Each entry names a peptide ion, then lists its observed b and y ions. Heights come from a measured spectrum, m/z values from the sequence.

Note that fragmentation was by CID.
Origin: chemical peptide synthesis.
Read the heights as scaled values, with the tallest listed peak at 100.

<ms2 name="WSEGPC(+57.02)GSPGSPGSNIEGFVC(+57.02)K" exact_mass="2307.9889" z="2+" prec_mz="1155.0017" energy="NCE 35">
<mz>406.212 553.280 610.302 717.266 724.846 739.344 768.362 774.288 796.872 852.428 861.320 925.414 953.925 958.372 966.471 1015.394 1018.446 1053.503 1061.962 1102.426 1110.525 1207.578 1256.500 1294.610 1343.532 1351.631 1448.684 1457.575 1535.716 1570.659 1592.737 1699.702 1752.768 1756.723 1849.821 1903.792 1906.842</mz>
<height>6 5 18 2 2 18 2 4 1 8 17 14 26 2 5 4 11 7 3 28 5 99 2 7 1 7 100 2 9 5 10 6 1 2 1 3 1</height>
<assignment>"y3" "y4" "y5" "b6" "y14(2+)" "y6" "y15(2+)" "b7" "y16(2+)" "y7" "b8" "y18(2+)" "y19(2+)" "b9" "y8" "b10" "y20(2+)" "y9" "y21(2+)" "b11" "y10" "y11" "b13" "y12" "b14" "y13" "y14" "b15" "y15" "b16" "y16" "b17" "y17" "b18" "y18" "b19" "y19"</assignment>
</ms2>

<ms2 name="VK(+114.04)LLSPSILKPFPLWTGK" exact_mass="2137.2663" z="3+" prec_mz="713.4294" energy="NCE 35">
<mz>305.182 342.214 376.737 455.298 473.263 476.795 491.261 533.337 537.311 568.382 593.853 597.384 604.345 645.911 650.395 655.414 693.911 701.398 742.437 752.466 767.971 785.953 824.513 839.499 842.495 848.466 899.037 917.553 945.519 952.583 968.077 996.588 1020.106 1065.667 1073.614 1186.698 1193.762</mz>
<height>4 11 2 14 4 1 3 2 9 12 4 2 1 3 2 10 5 22 11 2 4 21 8 7 72 4 100 5 84 13 4 2 5 25 8 3 3</height>
<assignment>"y3" "b2" "b6(2+)" "b3" "y8(2+)" "b8(2+)" "y4" "b9(2+)" "y9(2+)" "b4" "y10(2+)" "b10(2+)" "y5" "b11(2+)" "y11(2+)" "b5" "y12(2+)" "y6" "y13(2+)" "b6" "b13(2+)" "y14(2+)" "b14(2+)" "b7" "y15(2+)" "y7" "y16(2+)" "b15(2+)" "y8" "b8" "b16(2+)" "b17(2+)" "y17(2+)" "b9" "y9" "y10" "b10"</assignment>
</ms2>

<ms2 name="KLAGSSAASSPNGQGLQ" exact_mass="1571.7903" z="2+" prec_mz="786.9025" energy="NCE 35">
<mz>260.160 313.223 317.182 445.241 457.277 502.262 544.309 564.786 615.346 616.305 628.815 657.326 686.383 713.358 773.415 800.390 860.447 887.422 957.500 958.459 1029.496 1071.543 1116.528 1128.564 1203.560 1256.623 1260.582 1313.644 1331.619 1426.729</mz>
<height>2 3 4 3 3 5 4 1 17 6 3 10 34 100 30 26 46 21 2 13 4 12 5 5 2 21 6 5 4 21</height>
<assignment>"y2" "b3" "y3" "y4" "b5" "y5" "b6" "b13(2+)" "b7" "y6" "b14(2+)" "b15(2+)" "b8" "y7" "b9" "y8" "b10" "y9" "b11" "y10" "y11" "b12" "y12" "b13" "y13" "b14" "y14" "b15" "y15" "b16"</assignment>
</ms2>

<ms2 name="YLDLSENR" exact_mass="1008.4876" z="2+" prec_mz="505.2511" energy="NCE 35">
<mz>175.119 277.155 289.162 392.182 418.204 423.719 592.298 618.321 721.340 733.348 846.432</mz>
<height>1 29 16 31 10 1 4 18 2 100 4</height>
<assignment>"y1" "b2" "y2" "b3" "y3" "y7(2+)" "b5" "y5" "b6" "y6" "y7"</assignment>
</ms2>

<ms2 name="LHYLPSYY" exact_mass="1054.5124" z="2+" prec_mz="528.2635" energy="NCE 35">
<mz>182.081 251.150 345.145 414.214 432.177 437.727 624.350 642.313 711.382 805.377 874.446</mz>
<height>37 6 29 20 3 30 3 2 19 1 100</height>
<assignment>"y1" "b2" "y2" "b3" "y3" "b7(2+)" "b5" "y5" "b6" "y6" "b7"</assignment>
</ms2>

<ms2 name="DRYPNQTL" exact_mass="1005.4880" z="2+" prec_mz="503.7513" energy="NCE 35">
<mz>233.150 272.135 361.208 387.680 435.199 438.204 572.304 646.294 735.367 774.353 875.401</mz>
<height>20 10 2 4 14 100 12 6 16 39 16</height>
<assignment>"y2" "b2" "y3" "b6(2+)" "b3" "b7(2+)" "y5" "b5" "y6" "b6" "b7"</assignment>
</ms2>

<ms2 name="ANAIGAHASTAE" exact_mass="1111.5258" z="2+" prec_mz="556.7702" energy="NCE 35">
<mz>186.087 219.098 257.124 320.145 343.659 353.685 370.208 407.177 427.230 428.712 447.725 464.230 478.214 483.244 498.267 521.252 615.273 635.326 686.310 706.363 743.332 793.395 856.416 894.443 927.453 965.480</mz>
<height>14 11 29 9 4 1 16 3 4 3 7 8 4 20 4 6 11 6 11 6 100 24 33 26 22 39</height>
<assignment>"b2" "y2" "b3" "y3" "y7(2+)" "b8(2+)" "b4" "y4" "b5" "y9(2+)" "b10(2+)" "y10(2+)" "y5" "b11(2+)" "b6" "y11(2+)" "y6" "b7" "y7" "b8" "y8" "b9" "y9" "b10" "y10" "b11"</assignment>
</ms2>

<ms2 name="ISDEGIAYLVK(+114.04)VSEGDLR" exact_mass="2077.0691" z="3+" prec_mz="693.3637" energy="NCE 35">
<mz>201.123 288.203 316.150 403.230 445.193 460.251 502.214 509.270 558.804 589.294 615.298 652.348 676.326 686.336 696.878 732.396 745.398 775.394 788.938 809.920 817.449 849.399 881.970 895.944 939.484 962.483 983.000 1017.532 1061.551 1116.601 1229.685 1303.689 1392.748 1402.758</mz>
<height>4 35 5 3 11 24 10 29 15 24 33 3 63 1 2 81 2 33 21 2 54 16 14 13 100 9 58 12 14 4 2 1 2 3</height>
<assignment>"b2" "y2" "b3" "y3" "b4" "y4" "b5" "y8(2+)" "y9(2+)" "y5" "b6" "b11(2+)" "y6" "b7" "y11(2+)" "y12(2+)" "b13(2+)" "y7" "y13(2+)" "b14(2+)" "y14(2+)" "b8" "y15(2+)" "b16(2+)" "y16(2+)" "b9" "y17(2+)" "y8" "b10" "y9" "y10" "b11" "y11" "b12"</assignment>
</ms2>

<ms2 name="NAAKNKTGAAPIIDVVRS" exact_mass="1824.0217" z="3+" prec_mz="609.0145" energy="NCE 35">
<mz>186.087 230.648 257.124 262.151 314.182 344.703 361.219 385.219 393.217 401.245 428.735 449.771 460.288 464.254 485.290 499.262 512.780 520.809 549.319 569.322 575.315 599.843 625.864 627.357 663.891 683.378 688.399 720.912 728.405 732.912 782.446 785.426 801.483 820.478 855.997 856.464 860.497 898.536 927.501 969.573 1040.610 1097.631 1198.679</mz>
<height>5 2 6 2 1 2 5 2 1 1 2 59 25 8 7 9 7 4 5 12 48 11 4 6 4 26 77 22 4 7 5 35 21 40 5 10 4 100 50 7 2 4 2</height>
<assignment>"b2" "y4(2+)" "b3" "y2" "b6(2+)" "y6(2+)" "y3" "b4" "b8(2+)" "y7(2+)" "b9(2+)" "y8(2+)" "y4" "b10(2+)" "y9(2+)" "b5" "b11(2+)" "y10(2+)" "y11(2+)" "b12(2+)" "y5" "y12(2+)" "b13(2+)" "b6" "y13(2+)" "b14(2+)" "y6" "y14(2+)" "b7" "b15(2+)" "b16(2+)" "b8" "y7" "y16(2+)" "y17(2+)" "b9" "b17(2+)" "y8" "b10" "y9" "y10" "y11" "y12"</assignment>
</ms2>

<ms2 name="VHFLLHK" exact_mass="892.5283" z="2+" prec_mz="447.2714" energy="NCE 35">
<mz>147.113 237.135 284.172 374.219 384.203 397.256 497.287 510.340 610.371 657.408 747.430 794.467</mz>
<height>4 62 4 4 14 50 4 10 7 100 16 1</height>
<assignment>"y1" "b2" "y2" "b6(2+)" "b3" "y3" "b4" "y4" "b5" "y5" "b6" "y6"</assignment>
</ms2>